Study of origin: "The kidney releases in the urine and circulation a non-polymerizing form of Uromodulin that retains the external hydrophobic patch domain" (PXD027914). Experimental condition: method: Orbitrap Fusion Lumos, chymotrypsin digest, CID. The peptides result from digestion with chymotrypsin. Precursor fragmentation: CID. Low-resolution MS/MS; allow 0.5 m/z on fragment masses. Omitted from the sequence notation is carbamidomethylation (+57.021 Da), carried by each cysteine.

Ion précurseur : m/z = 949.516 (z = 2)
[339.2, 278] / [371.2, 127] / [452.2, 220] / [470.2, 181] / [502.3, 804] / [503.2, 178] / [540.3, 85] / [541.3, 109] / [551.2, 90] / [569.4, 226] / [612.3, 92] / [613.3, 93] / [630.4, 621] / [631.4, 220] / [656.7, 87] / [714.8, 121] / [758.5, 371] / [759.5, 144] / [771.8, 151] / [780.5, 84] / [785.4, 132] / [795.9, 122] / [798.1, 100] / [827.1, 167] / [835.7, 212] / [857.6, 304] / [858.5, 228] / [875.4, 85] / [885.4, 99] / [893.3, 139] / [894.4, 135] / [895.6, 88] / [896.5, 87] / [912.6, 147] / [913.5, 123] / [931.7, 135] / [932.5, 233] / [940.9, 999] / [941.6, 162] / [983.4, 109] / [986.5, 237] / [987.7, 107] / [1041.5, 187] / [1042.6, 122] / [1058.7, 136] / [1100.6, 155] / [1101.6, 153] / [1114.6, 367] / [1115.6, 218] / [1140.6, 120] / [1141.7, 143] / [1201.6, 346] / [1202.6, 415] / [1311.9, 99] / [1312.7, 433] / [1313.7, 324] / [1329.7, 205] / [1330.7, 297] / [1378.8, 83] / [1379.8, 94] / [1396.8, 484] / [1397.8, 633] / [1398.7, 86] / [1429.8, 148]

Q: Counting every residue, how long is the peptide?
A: Residues: 18.

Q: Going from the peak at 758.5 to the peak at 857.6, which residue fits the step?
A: The gap is 99.1, which matches valine (V), residue mass 99.1.

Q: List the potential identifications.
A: EVQLVQSGAEVKKPGESL
How sure: 99%

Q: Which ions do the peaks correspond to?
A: 339.2 (b3-H2O) | 452.2 (b4-H2O) | 470.2 (b4) | 502.3 (y5) | 503.2 (y5 isotope) | 541.3 (a5) | 569.4 (b5) | 612.3 (y6-H2O) | 613.3 (y6-NH3) | 630.4 (y6) | 631.4 (y6 isotope) | 758.5 (y7) | 759.5 (y7 isotope) | 835.7 (y16++) | 857.6 (y8) | 912.6 (b9) | 940.9 (precursor-H2O++) | 986.5 (y9) | 987.7 (y9 isotope) | 1041.5 (b10) | 1042.6 (b10 isotope) | 1114.6 (y11) | 1115.6 (y11 isotope) | 1140.6 (b11) | 1201.6 (y12) | 1312.7 (y13-NH3) | 1313.7 (y13-NH3 isotope) | 1329.7 (y13) | 1378.8 (b13-H2O) | 1379.8 (b13-NH3) | 1396.8 (b13)

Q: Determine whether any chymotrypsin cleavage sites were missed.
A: The chain stayed uncut after L4, which makes 1.